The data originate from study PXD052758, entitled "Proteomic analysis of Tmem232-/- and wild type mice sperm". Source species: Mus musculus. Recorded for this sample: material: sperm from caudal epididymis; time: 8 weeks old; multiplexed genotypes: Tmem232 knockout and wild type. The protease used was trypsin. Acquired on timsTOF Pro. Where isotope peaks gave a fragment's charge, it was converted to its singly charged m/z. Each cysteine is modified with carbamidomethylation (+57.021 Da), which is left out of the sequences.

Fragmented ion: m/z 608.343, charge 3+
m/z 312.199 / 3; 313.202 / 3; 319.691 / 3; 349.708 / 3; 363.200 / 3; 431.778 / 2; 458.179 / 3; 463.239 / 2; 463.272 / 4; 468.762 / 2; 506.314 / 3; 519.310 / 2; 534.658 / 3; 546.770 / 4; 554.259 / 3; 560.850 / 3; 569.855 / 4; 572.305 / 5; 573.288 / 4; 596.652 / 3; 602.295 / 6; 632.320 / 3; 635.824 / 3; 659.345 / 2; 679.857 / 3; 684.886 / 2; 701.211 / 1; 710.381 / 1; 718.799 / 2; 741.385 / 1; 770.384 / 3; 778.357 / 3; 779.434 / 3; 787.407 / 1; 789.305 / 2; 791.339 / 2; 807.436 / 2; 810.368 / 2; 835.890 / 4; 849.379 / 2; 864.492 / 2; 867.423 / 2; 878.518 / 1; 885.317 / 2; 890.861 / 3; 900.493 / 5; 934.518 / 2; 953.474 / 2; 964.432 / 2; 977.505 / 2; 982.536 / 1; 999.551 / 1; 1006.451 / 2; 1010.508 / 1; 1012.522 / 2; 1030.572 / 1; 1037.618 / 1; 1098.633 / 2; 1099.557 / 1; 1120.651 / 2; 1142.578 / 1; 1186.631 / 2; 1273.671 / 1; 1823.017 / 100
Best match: RRPLDSVVLQQGLADR [fairly high, 90%]
Modified residues: none; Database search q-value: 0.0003; Species: Mus musculus; Observed mass: 1822.007 Da; Residues whose order the peaks leave open: R1-D5, Q11-R16
What each peak is: b5++ = 319.691 | b6++ = 363.200 | b4-NH3 = 506.314 | y6 = 659.345 | y7-NH3 = 770.384 | y7 = 787.407 | b7-NH3 = 807.436 | y8 = 900.493 | y9-NH3 = 982.536 | y9 = 999.551 | y10 = 1098.633 | parent = 1823.017